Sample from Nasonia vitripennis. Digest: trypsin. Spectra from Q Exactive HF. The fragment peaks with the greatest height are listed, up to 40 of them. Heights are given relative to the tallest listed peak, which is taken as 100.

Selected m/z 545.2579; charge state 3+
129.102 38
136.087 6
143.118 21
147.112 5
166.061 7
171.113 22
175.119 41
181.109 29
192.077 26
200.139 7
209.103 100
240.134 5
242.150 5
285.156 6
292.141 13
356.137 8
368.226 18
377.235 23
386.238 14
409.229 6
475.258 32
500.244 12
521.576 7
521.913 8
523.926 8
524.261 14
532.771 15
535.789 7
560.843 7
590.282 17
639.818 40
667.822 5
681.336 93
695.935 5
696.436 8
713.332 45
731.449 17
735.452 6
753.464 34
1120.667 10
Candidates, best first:
1) AHM[Oxidation]VDDAQNARPHR (almost certain, 99%)
Chemical formula: C65H104N26O22S; Error: -1.3 ppm; Explained intensity: 60%; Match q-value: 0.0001; Species: Nasonia vitripennis; Observed mass: 1632.752 Da; Order taken from the database: A7-R11, P12-H13
Ion assignments:
175.12: y1
181.11: a2
209.10: b2
292.14: b3-64
356.14: b3
409.23: y3
475.26: y8^2+
521.58: y13^3+
521.91: y13^3+ M+1
523.93: p-64^3+
524.26: y9-17^2+
532.77: y9^2+
590.28: y10^2+
639.82: y11^2+
681.34: y12-64^2+
713.33: y12^2+